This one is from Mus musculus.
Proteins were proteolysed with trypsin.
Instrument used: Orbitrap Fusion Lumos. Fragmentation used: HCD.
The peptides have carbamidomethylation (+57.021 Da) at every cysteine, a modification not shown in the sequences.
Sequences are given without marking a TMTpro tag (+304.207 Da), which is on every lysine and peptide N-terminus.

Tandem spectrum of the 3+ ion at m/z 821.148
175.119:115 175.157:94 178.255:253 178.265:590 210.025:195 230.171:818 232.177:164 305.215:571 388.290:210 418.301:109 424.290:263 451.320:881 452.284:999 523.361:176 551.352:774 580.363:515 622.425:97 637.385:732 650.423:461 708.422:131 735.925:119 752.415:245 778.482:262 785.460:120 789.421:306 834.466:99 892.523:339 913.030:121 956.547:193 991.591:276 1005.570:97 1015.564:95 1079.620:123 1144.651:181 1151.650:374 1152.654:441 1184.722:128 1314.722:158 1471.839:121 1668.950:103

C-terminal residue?
Lysine, K.

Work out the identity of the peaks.
m/z 305.215: intact tag
m/z 424.290: a1
m/z 451.320: y1
m/z 452.284: b1
m/z 523.361: a2
m/z 551.352: b2
m/z 580.363: y2
m/z 622.425: a3
m/z 637.385: y3
m/z 650.423: b3
m/z 735.925: y8^2+
m/z 752.415: y4
m/z 778.482: b4
m/z 785.460: y9^2+
m/z 892.523: b5
m/z 913.030: b11^2+
m/z 991.591: b6
m/z 1005.570: y13^2+
m/z 1184.722: y5

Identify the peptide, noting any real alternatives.
FVVQNVSAQKDGEK
Confidence in the match: 0.99
Other candidates: -

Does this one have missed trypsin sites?
Yes; the enzyme missed 1, after K10.

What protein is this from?
Heat shock protein 105 kDa (Hsph1, Q61699), residues 462 to 475.

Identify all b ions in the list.
b1, b2, b3, b4, b5, b6 and b11.